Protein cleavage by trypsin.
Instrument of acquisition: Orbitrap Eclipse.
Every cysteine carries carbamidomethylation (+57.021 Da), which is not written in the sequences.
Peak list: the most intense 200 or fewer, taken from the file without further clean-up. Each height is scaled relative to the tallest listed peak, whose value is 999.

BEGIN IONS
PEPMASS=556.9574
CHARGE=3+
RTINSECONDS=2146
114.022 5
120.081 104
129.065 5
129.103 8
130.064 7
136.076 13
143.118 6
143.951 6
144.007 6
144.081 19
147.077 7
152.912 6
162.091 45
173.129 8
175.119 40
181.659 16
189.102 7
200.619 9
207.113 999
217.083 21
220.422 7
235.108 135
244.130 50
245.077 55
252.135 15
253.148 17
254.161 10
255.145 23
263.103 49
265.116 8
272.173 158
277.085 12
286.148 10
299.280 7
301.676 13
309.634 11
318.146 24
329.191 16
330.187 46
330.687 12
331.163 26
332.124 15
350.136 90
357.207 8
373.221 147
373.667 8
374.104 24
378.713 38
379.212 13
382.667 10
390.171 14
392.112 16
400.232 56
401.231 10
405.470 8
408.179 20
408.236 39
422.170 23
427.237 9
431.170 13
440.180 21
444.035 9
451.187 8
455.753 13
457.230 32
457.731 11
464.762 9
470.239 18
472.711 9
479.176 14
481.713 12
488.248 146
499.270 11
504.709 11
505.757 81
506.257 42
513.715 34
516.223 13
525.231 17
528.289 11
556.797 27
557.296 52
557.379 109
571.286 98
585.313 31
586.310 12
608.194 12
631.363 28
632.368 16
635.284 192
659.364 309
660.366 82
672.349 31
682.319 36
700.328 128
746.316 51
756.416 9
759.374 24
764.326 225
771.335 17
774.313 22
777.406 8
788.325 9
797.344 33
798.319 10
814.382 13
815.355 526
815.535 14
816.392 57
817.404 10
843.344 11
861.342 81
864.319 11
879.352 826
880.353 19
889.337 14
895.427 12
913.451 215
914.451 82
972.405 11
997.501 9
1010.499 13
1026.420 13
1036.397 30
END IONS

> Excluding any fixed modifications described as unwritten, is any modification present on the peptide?
No, none to report.

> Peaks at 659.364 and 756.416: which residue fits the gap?
Observed difference: 97.052. Matching residue: proline (P). Residue mass: 97.053.

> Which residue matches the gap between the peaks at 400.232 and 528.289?
The gap amounts to 128.057; the matching residue is glutamine (Q) at residue mass 128.059.

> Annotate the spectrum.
{"175.119": "y1", "200.619": "y4++", "252.135": "int. PPG", "253.148": "b5++", "254.161": "b2", "286.148": "y3-NH3", "301.676": "b6++", "330.187": "b7++", "330.687": "b7++ isotope", "378.713": "b8++", "379.212": "b8++ isotope", "400.232": "y4", "401.231": "y4 isotope", "408.236": "b4", "427.237": "b9++", "455.753": "b10++", "457.230": "y10++", "457.731": "y10++ isotope", "499.270": "b11++", "505.757": "y11++", "506.257": "y11++ isotope", "528.289": "y5", "571.286": "b13++", "585.313": "y6", "659.364": "b7", "660.366": "b7 isotope", "672.349": "y7", "756.416": "b8", "759.374": "y8", "816.392": "y9", "895.427": "y10-H2O", "913.451": "y10", "914.451": "y10 isotope", "1010.499": "y11"}

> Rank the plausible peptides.
RPPGPPGPPGSSGQPAGR
Confidence: 98%
Apparently also in the isolation window: SFDEM[+15.9949]DTPR (2+), giving b2 235.108, y2 272.173, b3 350.136, y3 373.221, b4 479.176, y4 488.248, y5 635.284, y6 764.326, y7 879.352, y8 1026.420